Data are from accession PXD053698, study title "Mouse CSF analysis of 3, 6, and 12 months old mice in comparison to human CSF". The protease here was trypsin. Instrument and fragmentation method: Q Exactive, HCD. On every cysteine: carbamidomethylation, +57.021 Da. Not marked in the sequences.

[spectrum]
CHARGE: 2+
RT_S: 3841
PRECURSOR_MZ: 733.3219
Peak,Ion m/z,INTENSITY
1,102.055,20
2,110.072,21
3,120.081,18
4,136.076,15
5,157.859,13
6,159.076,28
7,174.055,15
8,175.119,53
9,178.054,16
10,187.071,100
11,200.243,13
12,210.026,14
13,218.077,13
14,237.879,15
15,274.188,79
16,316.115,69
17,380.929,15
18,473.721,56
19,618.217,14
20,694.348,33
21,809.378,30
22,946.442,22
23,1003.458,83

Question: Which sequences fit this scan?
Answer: DAEFGHDSGFEVR, probability 0.99

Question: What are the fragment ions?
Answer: 187.071 = b2; 1003.458 = y9; 274.188 = y2; 316.115 = b3; 473.721 = y8 2+; 175.119 = y1; 694.348 = y6; 809.378 = y7; 159.076 = a2; 946.442 = y8; 110.072 = immonium H; 102.055 = immonium E; 120.081 = immonium F

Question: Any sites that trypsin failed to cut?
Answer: No site was missed.

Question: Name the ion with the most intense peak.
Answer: The peak at m/z 187.071 is the ion b2, which here means the first 2 residues (DA), charge 1+.